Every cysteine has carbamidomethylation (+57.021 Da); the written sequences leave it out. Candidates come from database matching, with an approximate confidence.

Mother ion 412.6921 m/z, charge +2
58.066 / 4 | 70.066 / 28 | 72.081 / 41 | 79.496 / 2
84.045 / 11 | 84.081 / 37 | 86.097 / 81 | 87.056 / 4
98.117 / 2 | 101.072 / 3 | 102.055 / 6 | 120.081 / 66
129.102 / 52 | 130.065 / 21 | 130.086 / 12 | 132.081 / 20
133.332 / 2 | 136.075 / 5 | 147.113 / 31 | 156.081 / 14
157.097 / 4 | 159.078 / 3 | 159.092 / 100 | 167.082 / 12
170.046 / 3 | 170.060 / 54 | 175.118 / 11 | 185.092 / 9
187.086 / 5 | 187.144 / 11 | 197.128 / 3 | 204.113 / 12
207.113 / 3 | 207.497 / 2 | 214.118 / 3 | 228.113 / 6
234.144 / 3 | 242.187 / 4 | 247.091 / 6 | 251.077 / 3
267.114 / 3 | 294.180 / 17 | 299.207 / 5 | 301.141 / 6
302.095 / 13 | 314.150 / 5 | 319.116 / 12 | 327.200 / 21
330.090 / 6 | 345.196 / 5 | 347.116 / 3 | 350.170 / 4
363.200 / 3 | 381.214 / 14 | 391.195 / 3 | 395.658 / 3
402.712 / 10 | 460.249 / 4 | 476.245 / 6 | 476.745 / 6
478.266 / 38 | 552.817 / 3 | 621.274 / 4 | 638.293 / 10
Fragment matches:
147.11: y1 +K
294.18: y2 +F
381.21: y3 +S
478.27: y4 +P
638.29: y5 +C
347.12: b2 +WC
129.10: y1-H2O
130.09: y1-NH3
363.20: y3-H2O
460.25: y4-H2O
621.27: y5-NH3
319.12: a2
70.07: immonium P
84.08: immonium K-NH3
120.08: immonium F
159.09: immonium W
Top hit: WCPSFK (prob. 99%)
Modified residues: only the fixed ones
Molecular formula: C39H53N9O9S
Precursor neutral mass: 823.370 Da

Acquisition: The sample comes from Homo sapiens. Recorded for this sample: material: cultured cells; fraction: HILIC fraction 11. Digestion was done with trypsin. The peptide ions were fragmented by HCD.